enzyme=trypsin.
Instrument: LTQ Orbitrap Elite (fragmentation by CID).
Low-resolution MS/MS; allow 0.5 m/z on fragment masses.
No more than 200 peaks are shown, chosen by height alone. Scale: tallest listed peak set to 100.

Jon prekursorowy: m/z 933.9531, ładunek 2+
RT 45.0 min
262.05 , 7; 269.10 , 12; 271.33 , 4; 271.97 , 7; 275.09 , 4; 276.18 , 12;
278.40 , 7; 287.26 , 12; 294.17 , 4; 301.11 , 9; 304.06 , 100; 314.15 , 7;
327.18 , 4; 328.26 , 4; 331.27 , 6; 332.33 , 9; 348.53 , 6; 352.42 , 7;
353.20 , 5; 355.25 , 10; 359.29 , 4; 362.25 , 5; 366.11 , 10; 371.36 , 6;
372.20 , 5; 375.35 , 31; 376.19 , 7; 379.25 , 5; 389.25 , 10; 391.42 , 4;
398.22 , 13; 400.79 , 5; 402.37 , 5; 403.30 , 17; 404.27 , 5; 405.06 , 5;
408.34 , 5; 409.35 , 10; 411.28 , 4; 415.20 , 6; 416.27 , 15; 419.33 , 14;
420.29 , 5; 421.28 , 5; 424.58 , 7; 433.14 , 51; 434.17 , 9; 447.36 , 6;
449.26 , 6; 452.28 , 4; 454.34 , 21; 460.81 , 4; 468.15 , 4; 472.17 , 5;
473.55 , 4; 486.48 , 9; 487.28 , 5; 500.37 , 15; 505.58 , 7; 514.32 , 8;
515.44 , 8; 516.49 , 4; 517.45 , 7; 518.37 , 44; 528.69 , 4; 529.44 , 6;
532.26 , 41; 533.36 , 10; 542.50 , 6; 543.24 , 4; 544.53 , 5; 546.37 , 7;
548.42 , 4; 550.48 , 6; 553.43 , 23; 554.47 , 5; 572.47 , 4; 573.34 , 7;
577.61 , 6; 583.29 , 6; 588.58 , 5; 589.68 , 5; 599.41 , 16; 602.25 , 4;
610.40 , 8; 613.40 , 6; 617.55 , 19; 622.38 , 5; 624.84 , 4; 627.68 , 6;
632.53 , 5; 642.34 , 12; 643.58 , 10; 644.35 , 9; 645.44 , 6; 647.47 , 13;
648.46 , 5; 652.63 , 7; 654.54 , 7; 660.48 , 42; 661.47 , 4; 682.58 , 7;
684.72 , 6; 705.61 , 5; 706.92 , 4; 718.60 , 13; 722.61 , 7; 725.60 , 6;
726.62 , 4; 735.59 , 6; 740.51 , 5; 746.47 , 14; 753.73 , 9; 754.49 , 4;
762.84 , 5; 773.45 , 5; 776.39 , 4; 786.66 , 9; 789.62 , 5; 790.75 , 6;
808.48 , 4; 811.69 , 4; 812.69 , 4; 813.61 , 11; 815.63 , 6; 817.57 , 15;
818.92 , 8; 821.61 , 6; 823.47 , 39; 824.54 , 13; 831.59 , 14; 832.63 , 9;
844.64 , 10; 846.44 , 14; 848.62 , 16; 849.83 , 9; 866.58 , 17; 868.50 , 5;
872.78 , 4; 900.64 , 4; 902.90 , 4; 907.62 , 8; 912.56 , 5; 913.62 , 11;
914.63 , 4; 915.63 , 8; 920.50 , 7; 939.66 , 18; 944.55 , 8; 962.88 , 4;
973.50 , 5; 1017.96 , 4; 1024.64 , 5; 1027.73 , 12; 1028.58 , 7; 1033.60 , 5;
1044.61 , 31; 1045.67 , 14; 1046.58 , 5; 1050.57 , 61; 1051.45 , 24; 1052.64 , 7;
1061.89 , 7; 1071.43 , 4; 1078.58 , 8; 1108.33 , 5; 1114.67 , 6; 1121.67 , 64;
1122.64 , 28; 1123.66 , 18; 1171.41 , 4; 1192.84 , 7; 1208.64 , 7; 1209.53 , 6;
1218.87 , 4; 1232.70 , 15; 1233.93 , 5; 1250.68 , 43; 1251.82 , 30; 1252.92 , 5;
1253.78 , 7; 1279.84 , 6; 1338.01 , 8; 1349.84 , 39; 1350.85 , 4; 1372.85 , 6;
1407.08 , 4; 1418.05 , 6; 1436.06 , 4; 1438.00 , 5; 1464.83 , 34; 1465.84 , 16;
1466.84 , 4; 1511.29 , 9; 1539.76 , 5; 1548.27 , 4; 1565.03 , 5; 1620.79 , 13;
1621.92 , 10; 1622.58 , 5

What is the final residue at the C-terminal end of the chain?
Arginine, R.

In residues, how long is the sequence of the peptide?
16 amino acid residues.

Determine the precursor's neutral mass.
Multiplying (m/z − 1.00728) by 2 gives a neutral mass of 1865.892 Da.

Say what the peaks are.
y3 +EER 433.14
y4 +V 532.26
y5 +Q 660.48
y6 +Y 823.47
y8 +LN 1050.57
y9 +A 1121.67
y10 +E 1250.68
y11 +V 1349.84
y12 +D 1464.83
y14 +GV 1620.79
b4 403.30
b5 +D 518.37
b6 +V 617.55
b7 +E 746.47
b8 +A 817.57
b10 +LN 1044.61
y3-NH3 416.27
y4-NH3 515.44
y5-H2O 642.34
y10-H2O 1232.70
b5-H2O 500.37
b6-H2O 599.41
b9-H2O 912.56
a3 276.18
a4 375.35
y2 or b3 304.06
b4 M+1 404.27
y3 M+1 434.17
y4 M+1 533.36
y5 M+1 661.47
y6 M+1 824.54
b10 M+1 1045.67
y8 M+1 1051.45
y9 M+1 1122.64
y10 M+1 1251.82
y11 M+1 1350.85
y12 M+1 1465.84
y14 M+1 1621.92

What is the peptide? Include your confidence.
VM[Oxidation]GVDVEALNYQVEER [secure, 99%]

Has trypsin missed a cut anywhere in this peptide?
Missed sites: 0.